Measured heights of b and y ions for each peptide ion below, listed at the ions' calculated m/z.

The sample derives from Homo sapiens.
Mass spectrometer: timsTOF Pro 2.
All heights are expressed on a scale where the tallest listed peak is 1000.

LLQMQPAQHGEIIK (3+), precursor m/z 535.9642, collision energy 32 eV
260.197 ... 362 y2
355.234 ... 469 b3
373.281 ... 232 y3
486.274 ... 348 b4
496.780 ... 679 y9^2+
524.274 ... 562 b9^2+
552.785 ... 366 b10^2+
559.345 ... 478 y5
560.809 ... 1000 y10^2+
614.333 ... 174 b5
626.329 ... 621 y11^2+
673.848 ... 500 b12^2+
690.359 ... 428 y12^2+
696.404 ... 1000 y6
711.386 ... 576 b6
782.423 ... 312 b7
824.462 ... 299 y7
895.500 ... 245 y8
992.552 ... 732 y9
1104.562 ... 384 b10
1120.611 ... 312 y10
1233.604 ... 232 b11
1251.651 ... 156 y11

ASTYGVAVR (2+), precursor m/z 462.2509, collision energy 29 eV
274.187 ... 577 y2
345.224 ... 703 y3
444.293 ... 297 y4
501.314 ... 1000 y5
664.378 ... 368 y6
765.425 ... 659 y7
852.457 ... 445 y8

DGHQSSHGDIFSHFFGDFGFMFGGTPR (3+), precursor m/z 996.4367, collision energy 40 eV
310.115 ... 794 b3
525.205 ... 523 b5
634.331 ... 477 y6
776.832 ... 991 b14^2+
860.390 ... 299 y15^2+
903.906 ... 477 y16^2+
936.390 ... 841 b17^2+
977.441 ... 851 y17^2+
1033.983 ... 776 y18^2+
1034.429 ... 234 b10
1116.530 ... 832 y10
1120.007 ... 1000 y20^2+
1231.556 ... 374 y11
1435.646 ... 196 y13
1436.638 ... 308 y26^2+

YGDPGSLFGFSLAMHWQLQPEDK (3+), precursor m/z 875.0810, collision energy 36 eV
221.092 ... 605 b2
336.119 ... 756 b3
488.235 ... 533 y4
490.193 ... 296 b5
577.225 ... 415 b6
616.294 ... 500 y5
690.309 ... 342 b7
691.830 ... 533 y11^2+
748.372 ... 645 y12^2+
837.378 ... 460 b8
857.436 ... 401 y7
883.903 ... 513 b16^2+
893.933 ... 974 y15^2+
967.467 ... 1000 y16^2+
1004.475 ... 553 b18^2+
1024.009 ... 717 y17^2+
1043.516 ... 309 y8
1067.525 ... 710 y18^2+
1068.504 ... 204 b19^2+
1128.500 ... 237 b11
1144.562 ... 783 y20^2+
1180.575 ... 415 y9
1202.076 ... 329 y21^2+
1230.586 ... 513 y22^2+